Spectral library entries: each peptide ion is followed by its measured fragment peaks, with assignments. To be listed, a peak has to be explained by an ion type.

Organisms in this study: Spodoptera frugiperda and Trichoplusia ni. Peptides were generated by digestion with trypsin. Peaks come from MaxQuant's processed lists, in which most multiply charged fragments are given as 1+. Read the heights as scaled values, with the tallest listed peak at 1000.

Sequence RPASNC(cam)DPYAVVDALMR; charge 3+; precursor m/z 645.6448
136.076;90 = immonium Y, 175.119;73 = y1+, 233.129;111 = internal-PY-CO, 261.123;47 = internal-PY, 286.141;20 = internal-VDA, 306.160;24 = y2+, 332.162;50 = internal-PYA, 392.655;19 = b7-NH3++, 490.281;259 = y4+, 526.273;49 = b5+,
605.309;390 = y5+, 686.310;47 = b6+, 704.377;580 = y6+, 783.329;27 = b7-H2O+, 784.310;46 = b7-NH3+, 801.332;1000 = b7+, 874.484;631 = y8+, 898.384;412 = b8+, 1033.457;23 = a9+, 1037.555;148 = y9+,
1061.454;119 = b9+, 1104.493;77 = a10+, 1132.490;293 = b10+, 1134.589;195 = y10+, 1231.551;44 = b11+
Estimated confidence: 99%

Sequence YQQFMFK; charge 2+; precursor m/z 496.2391
120.081;124 = immonium F, 129.103;133 = y1-H2O+, 130.087;69 = y1-NH3+, 136.076;1000 = immonium Y, 147.113;140 = y1+, 275.103;62 = b2-NH3+, 276.136;65 = internal-QF, 292.129;105 = b2+, 294.182;192 = y2+, 407.175;49 = internal-QFM,
425.225;149 = y3+, 572.290;159 = y4+, 683.324;236 = y5-NH3+, 700.350;253 = y5+, 811.382;374 = y6-NH3+, 828.410;158 = y6+
Estimated confidence: 99%